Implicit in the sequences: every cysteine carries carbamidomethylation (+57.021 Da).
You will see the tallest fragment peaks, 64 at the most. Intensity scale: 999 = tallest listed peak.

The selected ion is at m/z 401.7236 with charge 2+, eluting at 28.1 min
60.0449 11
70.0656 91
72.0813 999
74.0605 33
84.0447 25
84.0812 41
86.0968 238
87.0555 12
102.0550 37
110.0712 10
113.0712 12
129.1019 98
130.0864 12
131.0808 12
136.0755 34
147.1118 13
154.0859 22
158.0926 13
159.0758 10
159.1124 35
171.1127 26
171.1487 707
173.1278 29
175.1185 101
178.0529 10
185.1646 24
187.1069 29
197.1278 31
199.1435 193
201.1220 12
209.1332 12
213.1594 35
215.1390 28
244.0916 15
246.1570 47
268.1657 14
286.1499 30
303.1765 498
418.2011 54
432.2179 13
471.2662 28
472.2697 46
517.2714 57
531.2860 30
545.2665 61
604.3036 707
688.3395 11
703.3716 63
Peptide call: VVSVDQR [very high, 99%]
PTMs: none | Formula: C33H59N11O12 | Calculated monoisotopic mass: 801.4345 Da | Bond coverage: 6 of 6 | From protein: Glycerol kinase (glpK, A0A9R0U6E9) | Location: 26-32 | Taxon: Amycolatopsis mediterranei | Observed mass: 801.433 Da
Annotated peaks: y1 = 175.1185, y2 = 303.1765, y3 = 418.2011, y4 = 517.2714, y5 = 604.3036, y6 = 703.3716, b2 = 199.1435, y1-NH3 = 158.0926, y2-NH3 = 286.1499, b3-H2O = 268.1657, a2 = 171.1487, internal-VS-CO = 159.1124, internal-VS = 187.1069, internal-DQ = 244.0916, S immonium = 60.0449, V immonium = 72.0813, Q-NH3 immonium = 84.0447

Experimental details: Sample: Amycolatopsis mediterranei S699. Sample conditions: material: cells. The peptides result from digestion with trypsin. The mass spectrometer used for acquisition was Q Exactive.